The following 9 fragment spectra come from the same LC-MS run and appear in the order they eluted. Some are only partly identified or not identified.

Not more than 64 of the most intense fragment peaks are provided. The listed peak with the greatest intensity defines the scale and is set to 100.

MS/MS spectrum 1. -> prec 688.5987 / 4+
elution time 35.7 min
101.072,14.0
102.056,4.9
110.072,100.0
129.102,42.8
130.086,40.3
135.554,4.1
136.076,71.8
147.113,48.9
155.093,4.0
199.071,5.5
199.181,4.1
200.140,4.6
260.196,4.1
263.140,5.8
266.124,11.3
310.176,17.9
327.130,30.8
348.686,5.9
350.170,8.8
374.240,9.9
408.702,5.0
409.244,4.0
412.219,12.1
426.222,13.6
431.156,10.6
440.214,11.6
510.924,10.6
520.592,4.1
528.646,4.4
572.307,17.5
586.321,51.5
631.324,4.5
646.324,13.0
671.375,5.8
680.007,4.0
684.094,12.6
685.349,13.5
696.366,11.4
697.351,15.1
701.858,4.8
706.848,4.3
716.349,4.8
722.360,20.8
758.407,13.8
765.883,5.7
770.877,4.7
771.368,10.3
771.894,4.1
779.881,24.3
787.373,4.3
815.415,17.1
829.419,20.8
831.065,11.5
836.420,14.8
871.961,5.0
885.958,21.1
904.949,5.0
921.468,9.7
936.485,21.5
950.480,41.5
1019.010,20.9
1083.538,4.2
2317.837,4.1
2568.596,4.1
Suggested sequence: LDHYRAALRSC(+57.02)SQVLEHQPDNIK isolated at M+1 (confidence 90%)
Calculated monoisotopic mass: 2749.3718 Da | Bonds covered: 11 of 22 | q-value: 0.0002
Assigned peaks:
101.072,14.0 (immonium Q)
102.056,4.9 (immonium E)
110.072,100.0 (immonium H)
129.102,42.8 (y1-H2O)
130.086,40.3 (y1-NH3)
135.554,4.1 (?)
136.076,71.8 (immonium Y)
147.113,48.9 (y1)
155.093,4.0 (?)
199.071,5.5 (?)
199.181,4.1 (?)
200.140,4.6 (?)
260.196,4.1 (y2)
263.140,5.8 (?)
266.124,11.3 (int. HQ)
310.176,17.9 (?)
327.130,30.8 (int. PDN)
348.686,5.9 (y6-H2O^2)
350.170,8.8 (?)
374.240,9.9 (y3)
408.702,5.0 (?)
409.244,4.0 (?)
412.219,12.1 (?)
426.222,13.6 (y7^2)
431.156,10.6 (?)
440.214,11.6 (int. PDNI)
510.924,10.6 (?)
520.592,4.1 (?)
528.646,4.4 (?)
572.307,17.5 (?)
586.321,51.5 (y5)
631.324,4.5 (y21^4)
646.324,13.0 (?)
671.375,5.8 (?)
680.007,4.0 (?)
684.094,12.6 (prec-NH3^4)
685.349,13.5 (b5)
696.366,11.4 (y6-H2O)
697.351,15.1 (y6-NH3)
701.858,4.8 (?)
706.848,4.3 (b12-H2O^2)
716.349,4.8 (?)
722.360,20.8 (b18^3)
758.407,13.8 (?)
765.883,5.7 (?)
770.877,4.7 (b13-H2O^2)
771.368,10.3 (b13-NH3^2)
771.894,4.1 (?)
779.881,24.3 (b13^2)
787.373,4.3 (?)
815.415,17.1 (?)
829.419,20.8 (b14^2)
831.065,11.5 (b21^3)
836.420,14.8 (?)
871.961,5.0 (?)
885.958,21.1 (b15^2)
904.949,5.0 (?)
921.468,9.7 (?)
936.485,21.5 (?)
950.480,41.5 (b16^2)
1019.010,20.9 (b17^2)
1083.538,4.2 (?)
2317.837,4.1 (?)
2568.596,4.1 (?)

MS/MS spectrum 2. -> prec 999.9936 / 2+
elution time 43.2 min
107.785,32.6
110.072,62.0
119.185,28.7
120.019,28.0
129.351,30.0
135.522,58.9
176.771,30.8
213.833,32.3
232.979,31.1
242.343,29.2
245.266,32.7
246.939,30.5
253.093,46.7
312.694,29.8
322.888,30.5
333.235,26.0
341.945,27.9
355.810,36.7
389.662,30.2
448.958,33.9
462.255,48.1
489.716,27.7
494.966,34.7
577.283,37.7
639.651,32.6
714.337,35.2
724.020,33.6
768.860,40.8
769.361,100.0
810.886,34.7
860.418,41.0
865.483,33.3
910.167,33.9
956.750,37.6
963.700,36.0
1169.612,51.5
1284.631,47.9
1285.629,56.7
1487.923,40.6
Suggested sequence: KRGFAFVTFDDHDTVDK isolated at M+1 (confidence 85%)
Calculated monoisotopic mass: 1996.9643 Da | Bonds covered: 4 of 16 | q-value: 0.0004
Assigned peaks:
107.785,32.6 (?)
110.072,62.0 (immonium H)
119.185,28.7 (?)
120.019,28.0 (?)
129.351,30.0 (?)
135.522,58.9 (?)
176.771,30.8 (?)
213.833,32.3 (?)
232.979,31.1 (?)
242.343,29.2 (?)
245.266,32.7 (?)
246.939,30.5 (?)
253.093,46.7 (?)
312.694,29.8 (?)
322.888,30.5 (?)
333.235,26.0 (?)
341.945,27.9 (?)
355.810,36.7 (?)
389.662,30.2 (?)
448.958,33.9 (?)
462.255,48.1 (y4)
489.716,27.7 (?)
494.966,34.7 (?)
577.283,37.7 (y5)
639.651,32.6 (?)
714.337,35.2 (y6)
724.020,33.6 (?)
768.860,40.8 (b13^2)
769.361,100.0 (b13^2+i)
810.886,34.7 (b14-NH3^2)
860.418,41.0 (b15-NH3^2)
865.483,33.3 (?)
910.167,33.9 (?)
956.750,37.6 (?)
963.700,36.0 (?)
1169.612,51.5 (b10)
1284.631,47.9 (b11)
1285.629,56.7 (b11+i)
1487.923,40.6 (?)

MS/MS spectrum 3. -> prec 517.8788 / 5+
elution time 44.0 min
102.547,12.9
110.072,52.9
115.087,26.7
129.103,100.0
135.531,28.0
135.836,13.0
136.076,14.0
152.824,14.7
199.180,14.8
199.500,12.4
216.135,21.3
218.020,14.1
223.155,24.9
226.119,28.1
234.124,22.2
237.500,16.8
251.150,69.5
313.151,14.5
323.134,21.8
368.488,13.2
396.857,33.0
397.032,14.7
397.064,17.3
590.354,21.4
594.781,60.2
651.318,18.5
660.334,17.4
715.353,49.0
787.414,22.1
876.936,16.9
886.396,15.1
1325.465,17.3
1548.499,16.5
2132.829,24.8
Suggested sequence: LHLHGYSHQDLQPQNILIDSKK isolated at M+1 (confidence 60%)
Assigned peaks:
102.547,12.9 (?)
110.072,52.9 (immonium H)
115.087,26.7 (?)
129.103,100.0 (y1-H2O)
135.531,28.0 (?)
135.836,13.0 (?)
136.076,14.0 (immonium Y)
152.824,14.7 (?)
199.180,14.8 (?)
199.500,12.4 (?)
216.135,21.3 (?)
218.020,14.1 (?)
223.155,24.9 (a2)
226.119,28.1 (?)
234.124,22.2 (?)
237.500,16.8 (?)
251.150,69.5 (b2)
313.151,14.5 (?)
323.134,21.8 (?)
368.488,13.2 (?)
396.857,33.0 (b10^3)
397.032,14.7 (?)
397.064,17.3 (?)
590.354,21.4 (y5)
594.781,60.2 (b10^2)
651.318,18.5 (b11^2)
660.334,17.4 (?)
715.353,49.0 (b12^2)
787.414,22.1 (?)
876.936,16.9 (?)
886.396,15.1 (?)
1325.465,17.3 (?)
1548.499,16.5 (?)
2132.829,24.8 (?)

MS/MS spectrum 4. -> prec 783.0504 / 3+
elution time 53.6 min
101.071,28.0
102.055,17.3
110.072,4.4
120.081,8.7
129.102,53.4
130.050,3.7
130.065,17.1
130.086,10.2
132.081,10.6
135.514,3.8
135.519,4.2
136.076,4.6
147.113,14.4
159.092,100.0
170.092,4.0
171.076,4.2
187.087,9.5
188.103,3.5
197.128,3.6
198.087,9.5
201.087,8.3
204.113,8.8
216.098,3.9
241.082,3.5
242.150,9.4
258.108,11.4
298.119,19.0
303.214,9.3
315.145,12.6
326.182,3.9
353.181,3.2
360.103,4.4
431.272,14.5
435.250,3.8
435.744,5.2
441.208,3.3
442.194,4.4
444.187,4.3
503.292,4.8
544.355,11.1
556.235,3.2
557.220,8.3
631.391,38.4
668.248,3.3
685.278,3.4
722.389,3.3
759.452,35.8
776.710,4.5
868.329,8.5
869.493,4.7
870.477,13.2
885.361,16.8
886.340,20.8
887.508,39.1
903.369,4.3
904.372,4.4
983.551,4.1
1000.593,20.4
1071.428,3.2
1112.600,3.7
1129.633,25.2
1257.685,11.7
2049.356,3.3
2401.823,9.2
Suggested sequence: QSKDDEAEWQELQQSIQRK isolated at M+1 (confidence 99%)
Calculated monoisotopic mass: 2345.1248 Da | Bonds covered: 12 of 18 | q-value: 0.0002
Assigned peaks:
101.071,28.0 (a1)
102.055,17.3 (immonium E)
110.072,4.4 (?)
120.081,8.7 (?)
129.102,53.4 (y1-H2O)
130.050,3.7 (?)
130.065,17.1 (?)
130.086,10.2 (y1-NH3)
132.081,10.6 (?)
135.514,3.8 (?)
135.519,4.2 (?)
136.076,4.6 (?)
147.113,14.4 (y1)
159.092,100.0 (immonium W)
170.092,4.0 (?)
171.076,4.2 (?)
187.087,9.5 (?)
188.103,3.5 (a2)
197.128,3.6 (?)
198.087,9.5 (b2-H2O)
201.087,8.3 (int. EA)
204.113,8.8 (?)
216.098,3.9 (b2)
241.082,3.5 (?)
242.150,9.4 (int. LQ)
258.108,11.4 (int. QE)
298.119,19.0 (?)
303.214,9.3 (y2)
315.145,12.6 (int. WQ)
326.182,3.9 (b3-H2O)
353.181,3.2 (?)
360.103,4.4 (int. DDE)
431.272,14.5 (y3)
435.250,3.8 (y7-H2O^2)
435.744,5.2 (y7-NH3^2)
441.208,3.3 (b4-H2O)
442.194,4.4 (b4-NH3)
444.187,4.3 (int. EWQ)
503.292,4.8 (?)
544.355,11.1 (y4)
556.235,3.2 (b5-H2O)
557.220,8.3 (b5-NH3)
631.391,38.4 (y5)
668.248,3.3 (?)
685.278,3.4 (b6-H2O)
722.389,3.3 (y11^2)
759.452,35.8 (y6)
776.710,4.5 (prec-H2O^3)
868.329,8.5 (?)
869.493,4.7 (y7-H2O)
870.477,13.2 (y7-NH3)
885.361,16.8 (b8-H2O)
886.340,20.8 (b8-NH3)
887.508,39.1 (y7)
903.369,4.3 (b8)
904.372,4.4 (b8+i)
983.551,4.1 (?)
1000.593,20.4 (y8)
1071.428,3.2 (b9-H2O)
1112.600,3.7 (y9-NH3)
1129.633,25.2 (y9)
1257.685,11.7 (y10)
2049.356,3.3 (?)
2401.823,9.2 (?)

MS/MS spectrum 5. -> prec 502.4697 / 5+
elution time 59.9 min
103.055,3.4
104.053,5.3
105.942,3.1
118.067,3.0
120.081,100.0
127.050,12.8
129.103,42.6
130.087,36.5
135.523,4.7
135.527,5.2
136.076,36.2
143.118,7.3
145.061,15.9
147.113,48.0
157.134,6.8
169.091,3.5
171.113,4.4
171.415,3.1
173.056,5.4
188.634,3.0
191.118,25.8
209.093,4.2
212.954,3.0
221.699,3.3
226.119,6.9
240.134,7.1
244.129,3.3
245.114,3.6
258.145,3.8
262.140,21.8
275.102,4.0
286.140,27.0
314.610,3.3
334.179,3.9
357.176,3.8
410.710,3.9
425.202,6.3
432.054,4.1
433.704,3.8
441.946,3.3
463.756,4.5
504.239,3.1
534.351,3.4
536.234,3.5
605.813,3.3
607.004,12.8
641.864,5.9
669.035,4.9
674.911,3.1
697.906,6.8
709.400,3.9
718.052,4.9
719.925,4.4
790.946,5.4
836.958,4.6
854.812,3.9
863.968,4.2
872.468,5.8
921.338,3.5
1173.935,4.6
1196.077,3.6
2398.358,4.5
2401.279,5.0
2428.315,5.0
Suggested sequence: DGLAFNALIHRHRPELIEYDK isolated at M+1 (confidence 90%)
Calculated monoisotopic mass: 2506.3081 Da | Bonds covered: 7 of 20 | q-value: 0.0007
Assigned peaks:
103.055,3.4 (?)
104.053,5.3 (?)
105.942,3.1 (?)
118.067,3.0 (?)
120.081,100.0 (immonium F)
127.050,12.8 (?)
129.103,42.6 (y1-H2O)
130.087,36.5 (y1-NH3)
135.523,4.7 (?)
135.527,5.2 (?)
136.076,36.2 (immonium Y)
143.118,7.3 (int. GL-CO)
145.061,15.9 (a2)
147.113,48.0 (y1)
157.134,6.8 (?)
169.091,3.5 (?)
171.113,4.4 (int. GL)
171.415,3.1 (?)
173.056,5.4 (b2)
188.634,3.0 (?)
191.118,25.8 (?)
209.093,4.2 (?)
212.954,3.0 (?)
221.699,3.3 (?)
226.119,6.9 (?)
240.134,7.1 (?)
244.129,3.3 (y2-H2O)
245.114,3.6 (y2-NH3)
258.145,3.8 (a3)
262.140,21.8 (y2)
275.102,4.0 (?)
286.140,27.0 (b3)
314.610,3.3 (?)
334.179,3.9 (?)
357.176,3.8 (b4)
410.710,3.9 (?)
425.202,6.3 (y3)
432.054,4.1 (?)
433.704,3.8 (?)
441.946,3.3 (?)
463.756,4.5 (?)
504.239,3.1 (?)
534.351,3.4 (?)
536.234,3.5 (y4-H2O)
605.813,3.3 (?)
607.004,12.8 (y14^3)
641.864,5.9 (?)
669.035,4.9 (?)
674.911,3.1 (?)
697.906,6.8 (?)
709.400,3.9 (?)
718.052,4.9 (?)
719.925,4.4 (?)
790.946,5.4 (?)
836.958,4.6 (?)
854.812,3.9 (?)
863.968,4.2 (?)
872.468,5.8 (?)
921.338,3.5 (?)
1173.935,4.6 (?)
1196.077,3.6 (?)
2398.358,4.5 (?)
2401.279,5.0 (?)
2428.315,5.0 (?)

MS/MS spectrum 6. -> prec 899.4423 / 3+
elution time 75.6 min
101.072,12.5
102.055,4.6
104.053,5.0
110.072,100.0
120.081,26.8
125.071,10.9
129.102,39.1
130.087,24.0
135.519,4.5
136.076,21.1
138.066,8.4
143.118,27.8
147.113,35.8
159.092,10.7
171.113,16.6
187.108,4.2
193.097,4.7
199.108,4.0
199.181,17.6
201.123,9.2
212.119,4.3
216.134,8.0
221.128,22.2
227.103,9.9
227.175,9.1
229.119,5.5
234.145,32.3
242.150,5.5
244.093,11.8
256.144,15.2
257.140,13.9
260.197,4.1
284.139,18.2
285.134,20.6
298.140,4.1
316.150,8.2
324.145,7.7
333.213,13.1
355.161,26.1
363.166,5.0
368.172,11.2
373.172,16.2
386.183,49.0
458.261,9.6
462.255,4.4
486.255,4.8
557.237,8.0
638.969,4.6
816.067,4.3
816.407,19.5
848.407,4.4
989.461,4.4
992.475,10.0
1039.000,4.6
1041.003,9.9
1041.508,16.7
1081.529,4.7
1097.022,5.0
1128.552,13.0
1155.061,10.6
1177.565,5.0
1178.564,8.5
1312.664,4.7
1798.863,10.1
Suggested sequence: GLSDLQPWPEQMAIAC(+57.02)GSRAHLEK isolated at M+2 (confidence 85%)
Calculated monoisotopic mass: 2693.3054 Da | Bonds covered: 8 of 23 | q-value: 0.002
Assigned peaks:
101.072,12.5 (immonium Q)
102.055,4.6 (immonium E)
104.053,5.0 (immonium M)
110.072,100.0 (immonium H)
120.081,26.8 (?)
125.071,10.9 (?)
129.102,39.1 (y1-H2O)
130.087,24.0 (y1-NH3)
135.519,4.5 (?)
136.076,21.1 (?)
138.066,8.4 (?)
143.118,27.8 (a2)
147.113,35.8 (y1)
159.092,10.7 (immonium W)
171.113,16.6 (b2)
187.108,4.2 (?)
193.097,4.7 (?)
199.108,4.0 (?)
199.181,17.6 (?)
201.123,9.2 (?)
212.119,4.3 (?)
216.134,8.0 (?)
221.128,22.2 (?)
227.103,9.9 (?)
227.175,9.1 (?)
229.119,5.5 (?)
234.145,32.3 (?)
242.150,5.5 (?)
244.093,11.8 (?)
256.144,15.2 (?)
257.140,13.9 (?)
260.197,4.1 (?)
284.139,18.2 (?)
285.134,20.6 (?)
298.140,4.1 (int. LSD-H2O)
316.150,8.2 (int. LSD)
324.145,7.7 (?)
333.213,13.1 (?)
355.161,26.1 (b4-H2O)
363.166,5.0 (?)
368.172,11.2 (?)
373.172,16.2 (b4)
386.183,49.0 (?)
458.261,9.6 (a5)
462.255,4.4 (?)
486.255,4.8 (b5)
557.237,8.0 (int. PEQMA)
638.969,4.6 (?)
816.067,4.3 (?)
816.407,19.5 (?)
848.407,4.4 (?)
989.461,4.4 (?)
992.475,10.0 (y17^2)
1039.000,4.6 (?)
1041.003,9.9 (y18^2)
1041.508,16.7 (y18^2+i)
1081.529,4.7 (?)
1097.022,5.0 (?)
1128.552,13.0 (y10)
1155.061,10.6 (?)
1177.565,5.0 (?)
1178.564,8.5 (?)
1312.664,4.7 (y12)
1798.863,10.1 (?)

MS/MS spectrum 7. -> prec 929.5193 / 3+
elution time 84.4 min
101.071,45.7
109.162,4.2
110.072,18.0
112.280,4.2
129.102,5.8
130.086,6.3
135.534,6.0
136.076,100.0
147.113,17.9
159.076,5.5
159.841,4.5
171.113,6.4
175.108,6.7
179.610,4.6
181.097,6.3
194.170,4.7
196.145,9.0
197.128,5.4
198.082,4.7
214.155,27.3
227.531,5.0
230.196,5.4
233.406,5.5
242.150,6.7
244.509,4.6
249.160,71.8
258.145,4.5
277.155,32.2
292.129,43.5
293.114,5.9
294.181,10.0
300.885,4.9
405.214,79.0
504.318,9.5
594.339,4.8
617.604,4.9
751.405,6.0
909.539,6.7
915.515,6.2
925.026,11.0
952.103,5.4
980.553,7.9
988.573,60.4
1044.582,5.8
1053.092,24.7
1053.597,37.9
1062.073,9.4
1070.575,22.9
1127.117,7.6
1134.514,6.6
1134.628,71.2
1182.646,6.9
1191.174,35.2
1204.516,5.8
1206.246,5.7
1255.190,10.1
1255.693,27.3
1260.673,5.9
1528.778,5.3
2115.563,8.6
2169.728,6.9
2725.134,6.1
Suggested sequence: IYQIYEGTAQIQRLIIAREHIEK isolated at M+1 (confidence 90%)
Calculated monoisotopic mass: 2784.5286 Da | Bonds covered: 8 of 22 | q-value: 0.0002
Assigned peaks:
101.071,45.7 (immonium Q)
109.162,4.2 (?)
110.072,18.0 (immonium H)
112.280,4.2 (?)
129.102,5.8 (y1-H2O)
130.086,6.3 (y1-NH3)
135.534,6.0 (?)
136.076,100.0 (immonium Y)
147.113,17.9 (y1)
159.076,5.5 (int. GT)
159.841,4.5 (?)
171.113,6.4 (?)
175.108,6.7 (?)
179.610,4.6 (?)
181.097,6.3 (?)
194.170,4.7 (?)
196.145,9.0 (?)
197.128,5.4 (?)
198.082,4.7 (?)
214.155,27.3 (int. QI-CO)
227.531,5.0 (?)
230.196,5.4 (?)
233.406,5.5 (?)
242.150,6.7 (int. QI)
244.509,4.6 (?)
249.160,71.8 (a2)
258.145,4.5 (y2-H2O)
277.155,32.2 (b2)
292.129,43.5 (int. YQ)
293.114,5.9 (int. YE)
294.181,10.0 (?)
300.885,4.9 (?)
405.214,79.0 (b3)
504.318,9.5 (?)
594.339,4.8 (?)
617.604,4.9 (?)
751.405,6.0 (?)
909.539,6.7 (y15^2)
915.515,6.2 (?)
925.026,11.0 (?)
952.103,5.4 (?)
980.553,7.9 (?)
988.573,60.4 (y17^2)
1044.582,5.8 (y18-NH3^2)
1053.092,24.7 (y18^2)
1053.597,37.9 (y18^2+i)
1062.073,9.4 (?)
1070.575,22.9 (?)
1127.117,7.6 (?)
1134.514,6.6 (?)
1134.628,71.2 (y19^2)
1182.646,6.9 (y20-NH3^2)
1191.174,35.2 (y20^2)
1204.516,5.8 (?)
1206.246,5.7 (?)
1255.190,10.1 (y21^2)
1255.693,27.3 (b21^2)
1260.673,5.9 (?)
1528.778,5.3 (?)
2115.563,8.6 (?)
2169.728,6.9 (?)
2725.134,6.1 (?)

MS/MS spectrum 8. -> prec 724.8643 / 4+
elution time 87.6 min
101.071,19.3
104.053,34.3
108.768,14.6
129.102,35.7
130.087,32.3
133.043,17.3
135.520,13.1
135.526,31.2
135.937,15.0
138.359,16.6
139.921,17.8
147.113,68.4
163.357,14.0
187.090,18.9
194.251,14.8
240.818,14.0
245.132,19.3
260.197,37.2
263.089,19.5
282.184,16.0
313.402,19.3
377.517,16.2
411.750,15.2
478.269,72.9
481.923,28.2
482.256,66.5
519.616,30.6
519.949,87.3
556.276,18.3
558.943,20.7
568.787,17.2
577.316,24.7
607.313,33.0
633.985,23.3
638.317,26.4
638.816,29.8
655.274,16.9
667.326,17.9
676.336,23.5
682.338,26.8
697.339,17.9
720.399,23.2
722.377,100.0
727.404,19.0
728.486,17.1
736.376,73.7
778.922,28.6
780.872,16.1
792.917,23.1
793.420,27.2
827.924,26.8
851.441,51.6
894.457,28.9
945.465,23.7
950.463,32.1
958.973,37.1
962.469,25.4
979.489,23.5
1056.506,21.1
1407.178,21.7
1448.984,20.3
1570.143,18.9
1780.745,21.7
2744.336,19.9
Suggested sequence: MMIGRC(+57.02)NRAGKPVIC(+57.02)ATQMLESMIK isolated at M+1 (confidence 90%)
Calculated monoisotopic mass: 2894.4243 Da | Bonds covered: 11 of 24 | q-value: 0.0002
Assigned peaks:
101.071,19.3 (immonium Q)
104.053,34.3 (immonium M)
108.768,14.6 (?)
129.102,35.7 (y1-H2O)
130.087,32.3 (y1-NH3)
133.043,17.3 (immonium C(cam))
135.520,13.1 (?)
135.526,31.2 (?)
135.937,15.0 (?)
138.359,16.6 (?)
139.921,17.8 (?)
147.113,68.4 (y1)
163.357,14.0 (?)
187.090,18.9 (?)
194.251,14.8 (?)
240.818,14.0 (?)
245.132,19.3 (?)
260.197,37.2 (y2)
263.089,19.5 (b2)
282.184,16.0 (?)
313.402,19.3 (?)
377.517,16.2 (?)
411.750,15.2 (?)
478.269,72.9 (y4)
481.923,28.2 (?)
482.256,66.5 (?)
519.616,30.6 (?)
519.949,87.3 (?)
556.276,18.3 (?)
558.943,20.7 (?)
568.787,17.2 (?)
577.316,24.7 (?)
607.313,33.0 (y5)
633.985,23.3 (?)
638.317,26.4 (b11^2)
638.816,29.8 (b11^2+i)
655.274,16.9 (?)
667.326,17.9 (?)
676.336,23.5 (?)
682.338,26.8 (b18^3)
697.339,17.9 (?)
720.399,23.2 (y6)
722.377,100.0 (?)
727.404,19.0 (?)
728.486,17.1 (?)
736.376,73.7 (b13^2)
778.922,28.6 (?)
780.872,16.1 (?)
792.917,23.1 (b14^2)
793.420,27.2 (b14^2+i)
827.924,26.8 (?)
851.441,51.6 (y7)
894.457,28.9 (y16-H2O^2)
945.465,23.7 (?)
950.463,32.1 (b17-NH3^2)
958.973,37.1 (b17^2)
962.469,25.4 (y8-NH3)
979.489,23.5 (y8)
1056.506,21.1 (?)
1407.178,21.7 (?)
1448.984,20.3 (?)
1570.143,18.9 (?)
1780.745,21.7 (?)
2744.336,19.9 (?)

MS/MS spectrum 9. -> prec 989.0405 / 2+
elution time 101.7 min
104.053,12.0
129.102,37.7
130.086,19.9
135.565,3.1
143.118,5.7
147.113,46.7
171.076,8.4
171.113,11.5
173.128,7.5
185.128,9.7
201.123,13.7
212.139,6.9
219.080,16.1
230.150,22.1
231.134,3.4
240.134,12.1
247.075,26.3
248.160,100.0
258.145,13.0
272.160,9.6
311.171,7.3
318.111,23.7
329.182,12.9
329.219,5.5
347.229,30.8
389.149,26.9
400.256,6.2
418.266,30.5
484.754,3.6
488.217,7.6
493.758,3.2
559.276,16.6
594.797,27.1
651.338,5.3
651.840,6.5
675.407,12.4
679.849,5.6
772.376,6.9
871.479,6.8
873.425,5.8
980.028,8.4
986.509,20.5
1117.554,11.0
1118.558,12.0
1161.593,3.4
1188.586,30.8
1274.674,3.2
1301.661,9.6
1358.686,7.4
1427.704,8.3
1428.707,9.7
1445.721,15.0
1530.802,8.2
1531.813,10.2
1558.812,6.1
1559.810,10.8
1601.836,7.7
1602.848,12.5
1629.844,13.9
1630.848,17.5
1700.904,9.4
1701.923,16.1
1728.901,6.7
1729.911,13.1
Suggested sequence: DMAAVQRTLMALGSLAVTK isolated at M+1 (confidence 99%)
Calculated monoisotopic mass: 1975.0595 Da | Bonds covered: 16 of 18 | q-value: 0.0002
Assigned peaks:
104.053,12.0 (immonium M)
129.102,37.7 (y1-H2O)
130.086,19.9 (y1-NH3)
135.565,3.1 (?)
143.118,5.7 (int. AV-CO)
147.113,46.7 (y1)
171.076,8.4 (?)
171.113,11.5 (int. AV)
173.128,7.5 (int. SL-CO)
185.128,9.7 (int. AL)
201.123,13.7 (int. SL)
212.139,6.9 (?)
219.080,16.1 (a2)
230.150,22.1 (y2-H2O)
231.134,3.4 (y2-NH3)
240.134,12.1 (int. LGS-H2O)
247.075,26.3 (b2)
248.160,100.0 (y2)
258.145,13.0 (int. LGS)
272.160,9.6 (int. SLA)
311.171,7.3 (?)
318.111,23.7 (b3)
329.182,12.9 (int. ALGS)
329.219,5.5 (y3-H2O)
347.229,30.8 (y3)
389.149,26.9 (b4)
400.256,6.2 (y4-H2O)
418.266,30.5 (y4)
484.754,3.6 (b9-H2O^2)
488.217,7.6 (b5)
493.758,3.2 (b9^2)
559.276,16.6 (b10^2)
594.797,27.1 (b11^2)
651.338,5.3 (b12^2)
651.840,6.5 (b12^2+i)
675.407,12.4 (y7)
679.849,5.6 (b13^2)
772.376,6.9 (b7)
871.479,6.8 (?)
873.425,5.8 (b8)
980.028,8.4 (prec-NH3^2)
986.509,20.5 (b9)
1117.554,11.0 (b10)
1118.558,12.0 (b10+i)
1161.593,3.4 (?)
1188.586,30.8 (b11)
1274.674,3.2 (?)
1301.661,9.6 (b12)
1358.686,7.4 (b13)
1427.704,8.3 (b14-H2O)
1428.707,9.7 (b14-NH3)
1445.721,15.0 (b14)
1530.802,8.2 (?)
1531.813,10.2 (?)
1558.812,6.1 (b15)
1559.810,10.8 (b15+i)
1601.836,7.7 (?)
1602.848,12.5 (?)
1629.844,13.9 (b16)
1630.848,17.5 (b16+i)
1700.904,9.4 (?)
1701.923,16.1 (?)
1728.901,6.7 (b17)
1729.911,13.1 (b17+i)

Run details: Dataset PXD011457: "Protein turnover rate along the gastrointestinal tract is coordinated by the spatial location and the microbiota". Sample source (organism): Mus musculus. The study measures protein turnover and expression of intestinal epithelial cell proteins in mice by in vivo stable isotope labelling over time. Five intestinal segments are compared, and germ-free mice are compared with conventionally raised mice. Digestion of the proteins employed trypsin. These are HCD spectra.